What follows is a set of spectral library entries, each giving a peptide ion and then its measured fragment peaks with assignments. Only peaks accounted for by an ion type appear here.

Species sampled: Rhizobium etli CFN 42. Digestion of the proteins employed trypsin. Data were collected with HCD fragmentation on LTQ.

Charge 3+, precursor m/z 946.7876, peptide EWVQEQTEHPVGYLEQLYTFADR
136.076	32	imm. Y
159.093	35	imm. W
175.120	68	y1
288.135	68	a2
298.120	71	b2-18
316.131	72	b2
397.189	25	b3-18
508.254	23	y4
609.303	48	y5
772.365	100	y6
885.449	57	y7
1013.509	44	y8
1075.521	24	y18-17^2+
1084.029	24	y18^2+
1084.527	43	y18^2+ iso1
1142.550	52	y9
1148.555	42	y19^2+
1204.071	69	y20-17^2+
1212.583	37	y20^2+
1255.638	31	y10
1262.119	44	y21^2+
1262.616	88	y21^2+ iso1
1475.723	42	y12
1671.847	84	y14
Estimated confidence: almost certain

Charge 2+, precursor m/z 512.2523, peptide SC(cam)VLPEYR
136.077	27	imm. Y
175.120	16	y1
220.076	11	a2
232.113	4	int C(cam)V-28
248.071	61	b2
260.108	4	int C(cam)V
282.644	4	y4^2+
338.184	26	y2
347.140	39	b3
547.254	7	y4-17
564.280	100	y4
659.358	3	y5-18
677.366	66	y5
776.434	90	y6
Estimated confidence: almost certain

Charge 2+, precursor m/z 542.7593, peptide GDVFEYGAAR
120.082	17	imm. F
136.077	14	imm. Y
145.062	11	a2
175.120	30	y1
272.125	27	b3
374.216	38	y4
505.239	30	y9-18^2+
537.280	76	y5
666.324	78	y6
813.392	100	y7
912.461	10	y8
Estimated confidence: almost certain

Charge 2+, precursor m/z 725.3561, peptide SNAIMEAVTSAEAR
175.120	17	y1
202.083	33	b2
246.157	16	y2
273.121	68	b3
332.129	4	int MEA
358.210	7	a4
375.200	4	y3
386.206	12	b4
446.237	5	y4
517.246	3	b5
524.249	10	y10-17^2+
533.271	10	y5
634.318	28	y6
733.387	26	y7
804.425	34	y8
933.468	46	y9
1064.509	100	y10
1177.590	25	y11
1248.630	6	y12
Estimated confidence: almost certain

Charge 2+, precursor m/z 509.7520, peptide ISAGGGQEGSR
129.067	3	int AG
131.082	7	int SA-28
159.077	8	int SA
173.129	32	a2
175.120	2	y1
183.114	25	b2-18
186.088	3	int GQ
201.124	32	b2
216.099	4	int SAG
243.110	3	int GGQ
244.142	20	y2-18
254.151	18	b3-18
273.121	3	int SAGG
279.636	1	y5-18^2+
288.642	2	y5^2+
300.131	2	int GGGQ
301.164	2	y3-18
308.639	2	y6-17^2+
317.152	2	y6^2+
319.174	19	y3
329.183	3	b4
345.663	3	y7^2+
365.169	5	y8-18^2+
374.174	11	y8^2+
400.688	7	y9-18^2+
409.693	17	y9^2+
430.206	3	y4-18
444.204	5	y10-18^2+
448.217	21	y4
453.209	9	y10^2+
500.749	2	prec-18^2+
559.250	2	y5-17
571.284	2	b7
576.276	8	y5
633.298	17	y6
672.309	2	y7-18
690.320	33	y7
729.330	6	y8-18
730.320	3	y8-17
747.341	86	y8
800.368	6	y9-18
818.379	99	y9
887.401	14	y10-18
905.411	100	y10
Estimated confidence: almost certain